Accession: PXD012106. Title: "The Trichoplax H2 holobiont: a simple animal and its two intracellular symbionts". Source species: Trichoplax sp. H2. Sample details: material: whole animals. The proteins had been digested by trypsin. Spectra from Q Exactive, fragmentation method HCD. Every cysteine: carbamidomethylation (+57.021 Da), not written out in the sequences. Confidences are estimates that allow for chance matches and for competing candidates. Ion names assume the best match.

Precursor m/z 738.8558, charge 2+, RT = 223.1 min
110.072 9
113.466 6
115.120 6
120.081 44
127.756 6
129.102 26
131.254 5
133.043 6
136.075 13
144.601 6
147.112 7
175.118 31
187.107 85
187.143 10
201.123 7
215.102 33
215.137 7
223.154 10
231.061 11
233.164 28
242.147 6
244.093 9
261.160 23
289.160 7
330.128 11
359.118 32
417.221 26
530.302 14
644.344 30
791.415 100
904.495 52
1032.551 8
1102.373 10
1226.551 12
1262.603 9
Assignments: y6 791.415, a2 187.107, y7 904.495, imm. F 120.081, b2 215.102, internal DDQ 359.118, y1 175.118, y5 644.344, internal IF-CO 233.164, y3 417.221, internal IF 261.160, y4 530.302, internal DD 231.061, b3 330.128, internal DQ 244.093, y10 1262.603, y8 1032.551, y2 289.160, internal QI 242.147
Rank 1: DVDDQIFNIQNR, near certain, 99%
Chemical formula: C62H97N19O23; Theoretical neutral mass: 1475.7005 Da; Mass error: -2.3 ppm; Cleavages seen: 10 of 11; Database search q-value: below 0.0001; Protein: Tubulin beta chain (TRIADDRAFT_22309, B3RS67); Measured neutral mass: 1475.697 Da